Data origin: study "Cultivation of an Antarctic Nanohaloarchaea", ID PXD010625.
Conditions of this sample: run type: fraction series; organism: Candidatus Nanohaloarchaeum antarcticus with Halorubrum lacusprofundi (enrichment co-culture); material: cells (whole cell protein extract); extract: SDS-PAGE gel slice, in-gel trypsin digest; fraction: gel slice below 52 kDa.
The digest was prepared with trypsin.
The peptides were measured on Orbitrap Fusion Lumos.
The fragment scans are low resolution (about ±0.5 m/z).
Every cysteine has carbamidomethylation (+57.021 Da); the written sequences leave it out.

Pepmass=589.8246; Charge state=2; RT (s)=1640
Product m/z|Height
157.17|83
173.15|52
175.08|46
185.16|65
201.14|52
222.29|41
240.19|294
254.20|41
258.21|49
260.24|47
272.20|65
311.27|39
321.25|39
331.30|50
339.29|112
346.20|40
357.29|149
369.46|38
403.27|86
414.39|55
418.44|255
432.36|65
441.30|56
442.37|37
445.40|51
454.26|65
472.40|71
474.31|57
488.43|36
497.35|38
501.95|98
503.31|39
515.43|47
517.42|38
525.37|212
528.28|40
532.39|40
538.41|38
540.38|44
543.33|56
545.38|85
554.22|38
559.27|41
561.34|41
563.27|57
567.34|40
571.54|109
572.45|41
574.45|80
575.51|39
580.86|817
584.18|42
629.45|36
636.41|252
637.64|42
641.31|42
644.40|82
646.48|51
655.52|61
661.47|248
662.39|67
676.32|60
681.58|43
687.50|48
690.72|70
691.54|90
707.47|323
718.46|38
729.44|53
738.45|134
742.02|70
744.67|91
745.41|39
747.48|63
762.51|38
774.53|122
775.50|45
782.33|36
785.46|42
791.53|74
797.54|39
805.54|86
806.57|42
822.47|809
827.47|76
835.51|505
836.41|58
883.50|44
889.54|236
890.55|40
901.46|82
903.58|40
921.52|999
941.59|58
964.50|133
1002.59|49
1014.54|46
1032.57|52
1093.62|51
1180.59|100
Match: EKVDAGFTALK
How sure: 99%
Could also be: none found
Elemental formula: C53H87N13O17
Calculated mass: 1177.6343 Da
Explained intensity: 47%
Order not fixed by the main ion series: E1-K2, G6-F7, L10-K11
Ion assignments: b2-18 at 240.19 | b2 at 258.21 | y2 at 260.24 | y3 at 331.30 | b3-18 at 339.29 | b3 at 357.29 | y4-18 at 414.39 | y4 at 432.36 | b4-18 at 454.26 | b4 at 472.40 | y10(2+) or b5-18 at 525.37 | b5 at 543.33 | y5-18 at 561.34 | p-18(2+) at 580.86 | y6 at 636.41 | y7 at 707.47 | b7-18 at 729.44 | b7 at 747.48 | y8 at 822.47 | b9-18 at 901.46 | y9-18 at 903.58 | y9 at 921.52 | b10-18 at 1014.54